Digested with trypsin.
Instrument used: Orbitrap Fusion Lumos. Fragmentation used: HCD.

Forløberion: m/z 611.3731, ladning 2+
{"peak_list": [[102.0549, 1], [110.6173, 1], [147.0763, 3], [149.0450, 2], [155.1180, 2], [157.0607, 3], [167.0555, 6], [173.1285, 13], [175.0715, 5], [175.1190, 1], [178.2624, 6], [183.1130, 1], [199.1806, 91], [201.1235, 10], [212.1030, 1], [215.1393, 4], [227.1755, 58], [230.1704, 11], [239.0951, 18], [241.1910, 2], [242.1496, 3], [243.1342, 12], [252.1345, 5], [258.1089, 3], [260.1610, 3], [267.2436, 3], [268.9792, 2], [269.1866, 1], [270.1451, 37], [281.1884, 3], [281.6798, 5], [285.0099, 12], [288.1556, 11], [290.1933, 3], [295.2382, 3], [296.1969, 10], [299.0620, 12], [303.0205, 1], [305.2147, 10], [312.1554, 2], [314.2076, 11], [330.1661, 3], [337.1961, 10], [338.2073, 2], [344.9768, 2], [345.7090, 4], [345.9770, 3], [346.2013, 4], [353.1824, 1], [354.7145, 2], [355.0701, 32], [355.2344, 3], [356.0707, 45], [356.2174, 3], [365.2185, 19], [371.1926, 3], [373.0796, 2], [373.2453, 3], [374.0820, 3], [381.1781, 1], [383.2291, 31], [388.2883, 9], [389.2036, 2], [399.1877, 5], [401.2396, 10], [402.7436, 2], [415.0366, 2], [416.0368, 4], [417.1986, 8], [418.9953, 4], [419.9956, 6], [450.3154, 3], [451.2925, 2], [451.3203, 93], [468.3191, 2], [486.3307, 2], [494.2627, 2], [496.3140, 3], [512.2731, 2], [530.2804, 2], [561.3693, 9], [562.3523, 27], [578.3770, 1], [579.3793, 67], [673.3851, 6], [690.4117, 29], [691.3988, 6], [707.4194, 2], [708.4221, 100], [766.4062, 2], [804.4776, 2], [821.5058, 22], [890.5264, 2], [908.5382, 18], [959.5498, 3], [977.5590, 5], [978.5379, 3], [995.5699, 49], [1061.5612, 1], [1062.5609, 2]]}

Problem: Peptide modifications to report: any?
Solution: Yes, it bears a TMTpro tag on K8.

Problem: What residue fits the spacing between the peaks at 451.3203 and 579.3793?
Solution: With a residue mass of 128.0586, glutamine (Q) matches the gap of 128.0590.

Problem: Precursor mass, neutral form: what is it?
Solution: M = (m/z − 1.00728) × 2 = 1220.732 Da.

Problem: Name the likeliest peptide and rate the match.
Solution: IISSIEQK(tmtpro)
Match confidence: confident
Lower-ranked matches: none

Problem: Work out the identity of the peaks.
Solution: 708.4221 = y3, 451.3203 = y1, 199.1806 = a2, 579.3793 = y2, 227.1755 = b2, 995.5699 = y6, 270.1451 = int(ISS-H2O), 383.2291 = b4-H2O, 690.4117 = y3-H2O, 562.3523 = y2-NH3, 821.5058 = y4, 908.5382 = y5, 173.1285 = int(IS-CO), 243.1342 = int(IE), 288.1556 = int(ISS), 314.2076 = b3, 201.1235 = int(IS), 296.1969 = b3-H2O, 305.2147 = whole tag, 401.2396 = b4, 561.3693 = y2-H2O, 417.1986 = int(SSIE), 691.3988 = y3-NH3, 977.5590 = y6-H2O, 175.0715 = int(SS), 215.1393 = int(IE-CO), 373.2453 = a4, 330.1661 = int(SIE), 978.5379 = y6-NH3, 496.3140 = b5-H2O, 371.1926 = int(IEQ), 147.0763 = int(SS-CO), 258.1089 = int(EQ), 157.0607 = int(SS-H2O), 890.5264 = y5-H2O, 402.7436 = y4-NH3^2+, 804.4776 = y4-NH3, 312.1554 = int(SIE-H2O), 353.1824 = int(IEQ-H2O), 183.1130 = int(IS-H2O), 102.0549 = imm. E

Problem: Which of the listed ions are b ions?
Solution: b2, b3 and b4.

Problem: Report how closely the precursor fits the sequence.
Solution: Calculated m/z: 611.3723; error: +1.3 ppm.

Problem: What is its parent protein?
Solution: 14-3-3 protein epsilon (Ywhae, P62259), residues 62 to 69.

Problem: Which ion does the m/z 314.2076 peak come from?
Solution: The annotation at m/z 314.2076 is b3, which stands for the first 3 residues (IIS), charge 1+.